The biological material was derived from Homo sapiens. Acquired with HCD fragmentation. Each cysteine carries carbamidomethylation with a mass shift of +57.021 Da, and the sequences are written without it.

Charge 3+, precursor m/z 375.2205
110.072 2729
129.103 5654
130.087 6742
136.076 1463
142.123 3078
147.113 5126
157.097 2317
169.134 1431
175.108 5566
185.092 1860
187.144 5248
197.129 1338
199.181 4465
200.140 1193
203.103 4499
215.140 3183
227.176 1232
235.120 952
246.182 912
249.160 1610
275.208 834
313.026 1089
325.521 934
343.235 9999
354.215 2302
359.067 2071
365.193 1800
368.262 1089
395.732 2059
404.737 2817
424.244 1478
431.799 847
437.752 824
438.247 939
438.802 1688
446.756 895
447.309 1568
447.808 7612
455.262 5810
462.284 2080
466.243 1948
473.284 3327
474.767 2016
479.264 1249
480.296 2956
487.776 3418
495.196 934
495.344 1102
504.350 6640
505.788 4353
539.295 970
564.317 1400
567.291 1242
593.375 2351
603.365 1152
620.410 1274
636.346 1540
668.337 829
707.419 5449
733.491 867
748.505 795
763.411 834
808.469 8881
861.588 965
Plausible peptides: {"ITTTNLHPVK": "confident"}
Mass error: -0.0 ppm
Protein's organism: Homo sapiens
Peak annotations: immonium H (110.07), y1-H2O (129.10), y1-NH3 (130.09), y1 (147.11), internal-TT-CO (175.11), internal-TT-H2O (185.09), a2 (187.14), b2-H2O (197.13), internal-TT (203.10), b2 (215.14), internal-HP (235.12), y2 (246.18), y3 (343.24), y6²⁺ (354.22), internal-NLH (365.19), y7-H2O²⁺ (395.73), y7²⁺ (404.74), y8²⁺ (455.26), y4-H2O (462.28), internal-TNLH (466.24), y4 (480.30), y9²⁺ (505.79), y5 (593.38), y6 (707.42), b7-H2O (763.41), y7 (808.47)